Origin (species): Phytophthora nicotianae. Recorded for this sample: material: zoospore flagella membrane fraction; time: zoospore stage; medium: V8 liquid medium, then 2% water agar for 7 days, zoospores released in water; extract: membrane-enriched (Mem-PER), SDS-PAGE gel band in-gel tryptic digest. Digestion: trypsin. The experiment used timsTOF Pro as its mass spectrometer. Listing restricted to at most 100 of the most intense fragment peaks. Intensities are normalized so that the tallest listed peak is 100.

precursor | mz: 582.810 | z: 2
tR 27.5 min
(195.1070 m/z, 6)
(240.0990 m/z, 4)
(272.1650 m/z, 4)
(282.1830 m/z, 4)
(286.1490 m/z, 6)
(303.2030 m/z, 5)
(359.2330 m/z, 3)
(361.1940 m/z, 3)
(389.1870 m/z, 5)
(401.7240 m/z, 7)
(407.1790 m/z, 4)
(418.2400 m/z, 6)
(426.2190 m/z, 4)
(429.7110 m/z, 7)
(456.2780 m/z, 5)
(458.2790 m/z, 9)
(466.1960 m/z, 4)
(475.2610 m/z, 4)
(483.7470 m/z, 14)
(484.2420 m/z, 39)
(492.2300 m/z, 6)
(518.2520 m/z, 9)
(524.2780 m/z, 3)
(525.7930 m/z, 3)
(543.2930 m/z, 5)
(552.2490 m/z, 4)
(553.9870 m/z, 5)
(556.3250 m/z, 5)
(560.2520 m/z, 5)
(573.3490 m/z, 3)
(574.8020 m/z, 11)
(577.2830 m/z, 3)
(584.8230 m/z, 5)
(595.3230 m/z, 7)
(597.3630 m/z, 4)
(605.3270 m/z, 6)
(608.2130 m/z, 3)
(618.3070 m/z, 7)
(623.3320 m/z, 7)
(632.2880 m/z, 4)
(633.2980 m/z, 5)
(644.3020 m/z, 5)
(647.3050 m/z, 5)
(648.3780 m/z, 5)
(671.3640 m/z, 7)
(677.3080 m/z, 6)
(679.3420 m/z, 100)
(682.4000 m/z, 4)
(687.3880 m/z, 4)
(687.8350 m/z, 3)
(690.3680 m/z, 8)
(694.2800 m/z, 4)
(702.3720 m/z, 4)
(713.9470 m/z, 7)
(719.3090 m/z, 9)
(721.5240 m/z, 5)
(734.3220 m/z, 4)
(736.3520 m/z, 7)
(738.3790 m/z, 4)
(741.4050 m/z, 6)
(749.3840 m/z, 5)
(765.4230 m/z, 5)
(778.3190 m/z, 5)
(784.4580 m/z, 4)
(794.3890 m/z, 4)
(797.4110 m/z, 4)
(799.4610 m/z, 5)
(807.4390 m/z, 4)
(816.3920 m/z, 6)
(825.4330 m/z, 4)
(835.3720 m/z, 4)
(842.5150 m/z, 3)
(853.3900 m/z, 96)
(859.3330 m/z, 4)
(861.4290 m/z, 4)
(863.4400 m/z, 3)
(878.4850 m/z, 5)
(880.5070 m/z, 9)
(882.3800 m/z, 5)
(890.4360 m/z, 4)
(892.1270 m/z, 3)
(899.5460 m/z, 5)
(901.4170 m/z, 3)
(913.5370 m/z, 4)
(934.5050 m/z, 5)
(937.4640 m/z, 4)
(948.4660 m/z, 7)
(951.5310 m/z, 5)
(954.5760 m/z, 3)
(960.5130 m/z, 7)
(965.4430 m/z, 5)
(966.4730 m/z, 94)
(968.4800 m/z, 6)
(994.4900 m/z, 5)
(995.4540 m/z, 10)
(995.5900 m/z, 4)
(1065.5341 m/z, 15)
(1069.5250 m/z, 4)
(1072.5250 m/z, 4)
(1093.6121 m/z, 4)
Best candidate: VVIC[Propionamide]GFGDVGK
Estimated probability: 90%
Modifications: propionamide on C4; Chemical formula: C52H85N13O15S; Matched intensity: 43%; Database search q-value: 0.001; Precursor neutral mass: 1163.605 Da; Order not fixed by the main ion series: G7-D8, V9-K11
What each peak is:
| m/z | ion |
|---|---|
| 303.20 | y3 |
| 483.75 | y9^2+ |
| 492.23 | internal IC[Propionamide]GF |
| 524.28 | y10-18^2+ |
| 543.29 | b5 |
| 679.34 | y7 |
| 690.37 | b6 |
| 835.37 | y8-18 |
| 853.39 | y8 |
| 948.47 | y9-18 |
| 966.47 | y9 |
| 1065.53 | y10 |